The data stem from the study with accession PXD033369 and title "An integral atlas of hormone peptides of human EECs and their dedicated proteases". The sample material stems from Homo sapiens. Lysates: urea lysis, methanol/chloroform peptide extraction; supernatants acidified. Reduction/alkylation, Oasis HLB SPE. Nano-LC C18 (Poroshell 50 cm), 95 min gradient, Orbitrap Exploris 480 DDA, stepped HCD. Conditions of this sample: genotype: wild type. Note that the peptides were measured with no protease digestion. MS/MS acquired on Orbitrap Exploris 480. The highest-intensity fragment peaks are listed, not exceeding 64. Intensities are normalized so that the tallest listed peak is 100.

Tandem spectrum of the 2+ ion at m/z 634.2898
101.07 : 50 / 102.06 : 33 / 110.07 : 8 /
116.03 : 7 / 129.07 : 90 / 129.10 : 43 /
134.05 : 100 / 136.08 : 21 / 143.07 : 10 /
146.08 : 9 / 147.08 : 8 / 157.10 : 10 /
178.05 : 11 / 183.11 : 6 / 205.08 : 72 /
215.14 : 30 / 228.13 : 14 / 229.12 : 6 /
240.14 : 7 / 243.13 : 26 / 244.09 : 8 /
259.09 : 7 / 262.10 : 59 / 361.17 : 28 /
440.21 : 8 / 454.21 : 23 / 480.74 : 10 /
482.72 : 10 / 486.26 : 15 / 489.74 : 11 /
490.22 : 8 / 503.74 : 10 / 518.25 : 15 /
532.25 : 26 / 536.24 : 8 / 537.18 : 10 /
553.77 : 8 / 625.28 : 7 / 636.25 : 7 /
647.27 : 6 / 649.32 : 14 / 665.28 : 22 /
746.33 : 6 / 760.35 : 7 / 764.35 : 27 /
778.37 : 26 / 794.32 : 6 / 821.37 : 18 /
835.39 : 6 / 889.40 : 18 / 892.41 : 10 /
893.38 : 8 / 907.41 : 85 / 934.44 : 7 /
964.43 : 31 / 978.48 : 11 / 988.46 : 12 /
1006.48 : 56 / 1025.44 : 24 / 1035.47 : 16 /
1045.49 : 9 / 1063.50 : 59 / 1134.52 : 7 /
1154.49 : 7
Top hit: LEKDYEEVGAD
Estimated confidence: 99%
Also possible: none found
Molecular formula: C54H82N12O23 | Calculated monoisotopic mass: 1266.5616 Da | Backbone bonds with an ion: 9 of 10 | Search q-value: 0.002 | Precursor neutral mass: 1266.565 Da | Residues the ladder does not order: K3-D4
Marked peaks: int. GA-CO 101.07; immonium E 102.06; y(1)-H2O 116.03; int. GA 129.07; int. VG-CO 129.10; y(1) 134.05; immonium Y 136.08; int. VG 157.10; y(2) 205.08; a(2) 215.14; int. VGA 228.13; int. EV 229.12; b(2) 243.13; y(3)-H2O 244.09; int. EE 259.09; y(3) 262.10; y(4) 361.17; b(7)^2 454.21; b(4) 486.26; b(8)^2 503.74; b(9)^2 532.25; int. EKDY 536.24; b(5) 649.32; b(6)-H2O 760.35; b(6) 778.37; b(7)-H2O 889.40; b(7) 907.41; a(8) 978.48; b(8)-H2O 988.46; b(8) 1006.48; y(9) 1025.44; b(9)-H2O 1045.49; b(9) 1063.50; y(10) 1154.49